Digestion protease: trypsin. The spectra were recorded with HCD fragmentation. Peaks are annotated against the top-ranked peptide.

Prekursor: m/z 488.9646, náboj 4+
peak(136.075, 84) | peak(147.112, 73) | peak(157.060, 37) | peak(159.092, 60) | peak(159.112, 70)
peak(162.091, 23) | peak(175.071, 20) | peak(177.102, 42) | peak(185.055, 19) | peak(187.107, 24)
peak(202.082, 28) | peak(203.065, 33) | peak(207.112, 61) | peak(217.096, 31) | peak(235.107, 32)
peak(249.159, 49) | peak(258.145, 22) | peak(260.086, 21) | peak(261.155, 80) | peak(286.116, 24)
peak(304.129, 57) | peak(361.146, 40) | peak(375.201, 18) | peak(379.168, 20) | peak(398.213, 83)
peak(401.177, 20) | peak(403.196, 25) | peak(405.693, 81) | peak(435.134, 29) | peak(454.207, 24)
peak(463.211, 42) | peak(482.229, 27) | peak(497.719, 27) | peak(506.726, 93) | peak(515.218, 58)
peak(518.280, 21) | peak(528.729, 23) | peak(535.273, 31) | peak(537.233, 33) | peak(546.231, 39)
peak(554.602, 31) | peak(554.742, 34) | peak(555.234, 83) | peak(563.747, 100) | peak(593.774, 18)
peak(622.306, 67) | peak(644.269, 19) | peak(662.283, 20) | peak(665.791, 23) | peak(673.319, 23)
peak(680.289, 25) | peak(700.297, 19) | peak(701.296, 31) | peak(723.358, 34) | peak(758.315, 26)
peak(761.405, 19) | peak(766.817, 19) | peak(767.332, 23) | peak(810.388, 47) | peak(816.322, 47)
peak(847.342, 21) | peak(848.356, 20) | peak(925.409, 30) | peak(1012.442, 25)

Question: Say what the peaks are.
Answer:
y1 +K	147.112
y3 +GG	261.155
y4 +H	398.213
y5 +H	535.273
y6 +S	622.306
y7 +T	723.358
y8 +S	810.388
y8^2	405.693
y9 +D	925.409
y9^2	463.211
y10 +S	1012.442
y10^2	506.726
y11^2 +N	563.747
y13^2 +GF	665.791
y15^2 +SD	766.817
b2 +FS	235.107
b7	680.289
y2-NH3	187.107
y9-H2O^2	454.207
y10-H2O^2	497.719
y11-H2O^2	554.742
y11-NH3^2	555.234
y15-NH3^2	758.315
b2-H2O	217.096
b3-H2O	304.129
b4-H2O	403.196
b7-H2O	662.283
a2	207.112
int. SS-H2O	157.060
int. SS	175.071
int. SD-H2O	185.055
int. NS	202.082
int. SD	203.065
int. SDG	260.086

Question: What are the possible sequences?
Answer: FSSVSDGFNSDSTSHHGGK (almost certain, 99%)

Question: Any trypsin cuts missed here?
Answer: Missed sites: 0.

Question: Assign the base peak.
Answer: That peak, m/z 563.747, is y11^2: the last 11 residues (NSDSTSHHGGK), charge 2+.

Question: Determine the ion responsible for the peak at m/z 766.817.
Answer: m/z 766.817 is due to y15^2, that is, the last 15 residues (SDGFNSDSTSHHGGK), charge 2+.